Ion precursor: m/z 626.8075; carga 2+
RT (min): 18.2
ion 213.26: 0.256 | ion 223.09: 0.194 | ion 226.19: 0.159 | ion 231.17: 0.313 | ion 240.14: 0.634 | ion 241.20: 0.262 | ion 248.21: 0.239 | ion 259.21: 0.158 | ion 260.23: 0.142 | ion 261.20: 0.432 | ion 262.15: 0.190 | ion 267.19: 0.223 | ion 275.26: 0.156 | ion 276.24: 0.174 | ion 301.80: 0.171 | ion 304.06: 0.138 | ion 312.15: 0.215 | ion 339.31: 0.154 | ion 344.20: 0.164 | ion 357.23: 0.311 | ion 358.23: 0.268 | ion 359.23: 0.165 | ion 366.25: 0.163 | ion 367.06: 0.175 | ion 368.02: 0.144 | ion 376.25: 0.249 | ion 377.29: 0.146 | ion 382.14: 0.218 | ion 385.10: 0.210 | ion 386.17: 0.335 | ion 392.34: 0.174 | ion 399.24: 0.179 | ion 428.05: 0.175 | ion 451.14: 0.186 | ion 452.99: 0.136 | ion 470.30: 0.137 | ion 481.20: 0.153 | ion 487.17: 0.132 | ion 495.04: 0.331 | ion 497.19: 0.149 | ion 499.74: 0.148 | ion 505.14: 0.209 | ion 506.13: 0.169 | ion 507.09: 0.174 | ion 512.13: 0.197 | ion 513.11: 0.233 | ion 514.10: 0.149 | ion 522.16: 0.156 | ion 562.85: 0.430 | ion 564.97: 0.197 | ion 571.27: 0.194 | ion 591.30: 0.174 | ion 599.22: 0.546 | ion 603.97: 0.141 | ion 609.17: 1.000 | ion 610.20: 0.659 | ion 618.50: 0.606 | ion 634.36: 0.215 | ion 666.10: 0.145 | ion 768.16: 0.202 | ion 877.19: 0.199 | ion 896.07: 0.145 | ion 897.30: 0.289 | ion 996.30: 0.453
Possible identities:
1. EKVEYVEDNK: 0.99
PTMs: none
Chemical formula: C54H85N13O21
Bond coverage: 4 of 9
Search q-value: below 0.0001
From protein: Penicillin-binding protein H (pbpH, Q796K8)
Residues: 311-320
Neutral mass: 1251.600 Da
Order not fixed by the main ion series: E1-V3, E4-V6, N9-K10
Peaks accounted for: b2-18 240.14, y2 261.20, b3-18 339.31, b3 357.23, y3 376.25, y4 505.14

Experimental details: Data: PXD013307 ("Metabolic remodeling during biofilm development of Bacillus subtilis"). The sample is from Bacillus subtilis subsp. subtilis NCIB 3610 = ATCC 6051 = DSM 10. The sample: strain: NCIB 3610; material: pellicle biofilm cells; time: 32 h. Digestion: trypsin. Fragmentation mode: HCD. Fragment m/z values are accurate only to about 0.5.